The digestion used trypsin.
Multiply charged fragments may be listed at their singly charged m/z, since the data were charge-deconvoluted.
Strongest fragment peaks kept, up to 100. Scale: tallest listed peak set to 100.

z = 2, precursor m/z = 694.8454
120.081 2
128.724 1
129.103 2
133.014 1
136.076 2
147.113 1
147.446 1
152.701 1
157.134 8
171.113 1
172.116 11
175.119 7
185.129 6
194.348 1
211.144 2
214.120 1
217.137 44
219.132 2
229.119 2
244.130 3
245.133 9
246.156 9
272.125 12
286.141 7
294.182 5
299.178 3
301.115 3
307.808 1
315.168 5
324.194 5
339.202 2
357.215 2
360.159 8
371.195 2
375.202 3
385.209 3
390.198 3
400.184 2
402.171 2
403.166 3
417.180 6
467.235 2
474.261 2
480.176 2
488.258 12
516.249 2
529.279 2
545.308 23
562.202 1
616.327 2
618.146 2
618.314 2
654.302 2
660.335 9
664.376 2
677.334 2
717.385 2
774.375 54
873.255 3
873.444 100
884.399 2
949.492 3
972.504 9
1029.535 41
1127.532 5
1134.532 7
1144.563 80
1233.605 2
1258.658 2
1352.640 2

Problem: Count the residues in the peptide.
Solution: The peptide has 13 residues.

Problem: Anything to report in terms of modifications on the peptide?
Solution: No modifications to list.

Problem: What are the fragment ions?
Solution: 175.119 is y1 | 246.156 is y2 | 375.202 is y3 | 545.308 is y5 | 660.335 is y6 | 774.375 is y7 | 873.444 is y8 | 972.504 is y9 | 1029.535 is y10 | 1144.563 is y11 | 245.133 is b2 | 360.159 is b3 | 417.180 is b4 | 516.249 is b5 | 1127.532 is y11-17 | 217.137 is a2 | 488.258 is a5 | 171.113 is internal AV | 214.120 is internal VN | 229.119 is internal LD | 272.125 is internal DGV | 286.141 is internal LDG | 301.115 is internal NDA | 371.195 is internal DGVV | 385.209 is internal LDGV | 400.184 is internal VNDA

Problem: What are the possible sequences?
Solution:
- MLDGVVNDAVEAR (prob. 0.99)

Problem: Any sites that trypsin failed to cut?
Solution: No.

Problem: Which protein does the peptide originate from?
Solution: furin (Q26489, Spodoptera frugiperda), residues 250 to 262 (not unique: other genes encoding it, 4).

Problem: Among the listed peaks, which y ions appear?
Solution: y1, y2, y3, y5, y6, y7, y8, y9, y10 and y11.

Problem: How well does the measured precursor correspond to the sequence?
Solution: Error -0.2 ppm vs. calculated m/z 694.8456.